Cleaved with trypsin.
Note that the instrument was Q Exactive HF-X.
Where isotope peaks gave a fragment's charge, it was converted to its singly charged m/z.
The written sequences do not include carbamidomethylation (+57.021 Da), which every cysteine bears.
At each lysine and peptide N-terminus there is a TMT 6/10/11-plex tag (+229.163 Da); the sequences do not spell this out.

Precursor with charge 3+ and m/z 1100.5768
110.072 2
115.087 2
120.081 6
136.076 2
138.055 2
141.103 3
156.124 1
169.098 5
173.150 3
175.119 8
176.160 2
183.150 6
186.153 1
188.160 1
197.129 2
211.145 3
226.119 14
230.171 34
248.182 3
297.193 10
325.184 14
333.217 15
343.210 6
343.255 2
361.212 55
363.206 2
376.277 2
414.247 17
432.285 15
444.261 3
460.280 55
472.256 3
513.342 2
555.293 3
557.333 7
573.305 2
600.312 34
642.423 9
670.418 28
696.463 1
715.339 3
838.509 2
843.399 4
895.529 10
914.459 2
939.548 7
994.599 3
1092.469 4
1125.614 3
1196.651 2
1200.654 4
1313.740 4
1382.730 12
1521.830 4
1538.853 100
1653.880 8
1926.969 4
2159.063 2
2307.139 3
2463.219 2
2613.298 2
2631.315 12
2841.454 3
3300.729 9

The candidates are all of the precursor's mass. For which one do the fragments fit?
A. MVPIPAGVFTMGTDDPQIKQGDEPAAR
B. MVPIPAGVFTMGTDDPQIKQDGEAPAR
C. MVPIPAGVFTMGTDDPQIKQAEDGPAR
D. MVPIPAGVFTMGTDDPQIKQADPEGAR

The answer is B. Number of matched b and y ions: 17 for A, 19 for B, 17 for C and 16 for D.

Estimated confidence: very strong, 99%
Peak assignments:
1538.853	y12
460.280	b2
361.212	b1
600.312	y6
230.171	intact tag
670.418	b4
414.247	y4
432.285	a2
333.217	a1
226.119	int(PQ)
895.529	b7
642.423	a4
175.119	y1
1653.880	y13
939.548	int(PQIKQD)
557.333	b3
183.150	int(PI-28)
343.210	y3
120.081	immonium F
169.098	int(PA)
1200.654	y9
1926.969	y16
1521.830	y12-17
1313.740	y10
843.399	y8
211.145	int(PI)
472.256	int(PAGVF)
994.599	b8
141.103	int(PA-28)
715.339	y7
197.129	int(VP)
838.509	b6
2613.298	y23-17
2159.063	y18
573.305	int(PAGVFT)
696.463	int(PQIK)